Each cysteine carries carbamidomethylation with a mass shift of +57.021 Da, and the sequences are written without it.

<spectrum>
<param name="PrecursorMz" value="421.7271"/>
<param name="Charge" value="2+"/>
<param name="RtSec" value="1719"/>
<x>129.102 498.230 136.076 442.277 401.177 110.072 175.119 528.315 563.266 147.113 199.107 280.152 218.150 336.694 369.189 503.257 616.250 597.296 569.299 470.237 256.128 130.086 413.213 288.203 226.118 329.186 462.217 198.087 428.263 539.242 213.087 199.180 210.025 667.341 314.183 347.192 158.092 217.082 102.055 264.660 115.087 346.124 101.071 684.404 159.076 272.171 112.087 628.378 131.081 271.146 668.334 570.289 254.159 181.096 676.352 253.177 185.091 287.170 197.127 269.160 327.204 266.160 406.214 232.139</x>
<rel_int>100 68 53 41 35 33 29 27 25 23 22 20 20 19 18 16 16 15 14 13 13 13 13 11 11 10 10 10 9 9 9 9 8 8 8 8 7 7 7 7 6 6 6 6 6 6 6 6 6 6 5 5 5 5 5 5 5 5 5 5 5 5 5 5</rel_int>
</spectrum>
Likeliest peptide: REDPLGR (confidence 0.95)
Chemical formula: C34H59N13O12; Theoretical neutral mass: 841.4406 Da; Share of listed intensity explained: 25%; Bond coverage: 4 of 6; Protein: Apical junction component 1 homolog (Ajm1, A2AJA9); Residues: 459-465; Species: Mus musculus; Order not shown by the fragments: R1-D3
Annotation: 102.06 = E immonium | 112.09 = R-NH3 immonium | 158.09 = y1-NH3 | 175.12 = y1 | 232.14 = y2 | 401.18 = b3 | 413.21 = p-NH3²⁺ | 442.28 = y4 | 470.24 = a4 | 498.23 = b4 | 668.33 = b6

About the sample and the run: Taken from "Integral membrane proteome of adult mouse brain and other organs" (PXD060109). Sample from Mus musculus. The sample: genotype: wild type; material: forebrain; extract: integral membrane fraction (carbonate-extracted); time: adult. For digestion, trypsin was used.